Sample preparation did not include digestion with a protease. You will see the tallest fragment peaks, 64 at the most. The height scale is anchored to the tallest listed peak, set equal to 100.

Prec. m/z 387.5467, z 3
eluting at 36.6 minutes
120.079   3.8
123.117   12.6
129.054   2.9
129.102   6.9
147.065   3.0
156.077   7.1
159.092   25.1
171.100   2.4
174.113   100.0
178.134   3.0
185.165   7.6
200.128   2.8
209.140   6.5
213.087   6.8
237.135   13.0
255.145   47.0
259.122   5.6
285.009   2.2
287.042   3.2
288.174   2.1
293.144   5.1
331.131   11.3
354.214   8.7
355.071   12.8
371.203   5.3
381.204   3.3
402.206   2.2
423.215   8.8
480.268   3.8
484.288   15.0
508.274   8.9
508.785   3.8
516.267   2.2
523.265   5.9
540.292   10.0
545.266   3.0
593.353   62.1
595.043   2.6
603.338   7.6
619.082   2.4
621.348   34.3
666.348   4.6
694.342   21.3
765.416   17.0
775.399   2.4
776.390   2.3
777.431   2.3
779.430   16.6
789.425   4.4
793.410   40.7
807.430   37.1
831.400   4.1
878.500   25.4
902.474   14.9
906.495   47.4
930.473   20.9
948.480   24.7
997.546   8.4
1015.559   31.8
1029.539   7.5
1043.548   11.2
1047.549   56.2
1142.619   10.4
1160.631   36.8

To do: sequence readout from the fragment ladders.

With a charge of 3+, the precursor at m/z 387.5467 amounts to 1159.618 Da as a neutral molecule.

y-ion ladder, read starting at the C-terminus, from H2O plus a proton (19.018):
y2 255.145: +236.127 = a gap consistent with H + V
y3 354.214: +99.069 = V
y4 540.292: +186.078 = W
y(n) 948.480: +408.188 = a gap, left open
y(n) 1047.549: +99.069 = V
Subtracting the last y ion from MH+: 113.08 = L/I

b ions read from the N-terminal end; the starting point is a proton (1.007):
b(n) 484.288: +483.281 = a gap, left open
b(n) 621.348: +137.060 = H
b(n) 807.430: +186.082 = W
b(n) 906.495: +99.065 = V
b(n) 1043.548: +137.053 = H
Interval from the last b ion to the full peptide (MH+ less H2O): 99.07 = V

Given the precursor mass, the b ion at 484.288 and the y ion at 948.480 break bonds that are 271.14 apart: a gap consistent with D + R

Sequence with mass gaps: LV[gap 271.14]HWVHV. L stands for leucine or isoleucine, which have the same mass.

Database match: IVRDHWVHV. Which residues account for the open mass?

Gap 271.14 -> RD (271.128)
The peptide's calculated mass is 1159.625 Da.

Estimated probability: 99%
Peak labels: 255.145 is y2 +HV; 354.214 is y3 +V; 540.292 is y4 +W; 948.480 is y7 +RDH; 1047.549 is y8 +V; 484.288 is b4; 621.348 is b5 +H; 807.430 is b6 +W; 906.495 is b7 +V; 1043.548 is b8 +H; 237.135 is y2-H2O; 930.473 is y7-H2O; 1029.539 is y8-H2O; 603.338 is b5-H2O; 185.165 is a2; 593.353 is a5; 779.430 is a6; 878.500 is a7; 1015.559 is a8; 1160.631 is prec; 371.203 is int. VRD; 423.215 is int. HWV; 159.092 is imm(W)